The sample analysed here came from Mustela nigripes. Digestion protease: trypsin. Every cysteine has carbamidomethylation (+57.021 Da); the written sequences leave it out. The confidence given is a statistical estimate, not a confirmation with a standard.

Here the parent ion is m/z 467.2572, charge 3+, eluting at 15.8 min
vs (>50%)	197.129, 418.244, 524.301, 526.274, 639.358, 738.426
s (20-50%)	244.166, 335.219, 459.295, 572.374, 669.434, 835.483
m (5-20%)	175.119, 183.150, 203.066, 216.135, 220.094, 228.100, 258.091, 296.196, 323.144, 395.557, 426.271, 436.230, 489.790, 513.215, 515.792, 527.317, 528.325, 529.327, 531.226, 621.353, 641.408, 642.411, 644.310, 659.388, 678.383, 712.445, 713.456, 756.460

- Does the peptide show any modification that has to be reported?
  Modifications to report: none.

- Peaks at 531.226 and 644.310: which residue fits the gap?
  The separation is 113.084, consistent with leucine or isoleucine (L/I) at residue mass 113.084.

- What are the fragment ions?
  y2+ +PK (244.17), y4+ +SK (459.30), y5+ +I (572.37), y6+ +P (669.43), y6++ (335.22), y7+ +S (756.46), y10++ +SVL (528.33), b5+ (531.23), b6+ +L (644.31), y8-H2O++ (426.27), b5-H2O+ (513.22)

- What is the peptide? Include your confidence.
  SPCSVLSPISKPK [99%]

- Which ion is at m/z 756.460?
  m/z 756.460 is due to y7+, that is, the last 7 residues (SPISKPK), charge 1+.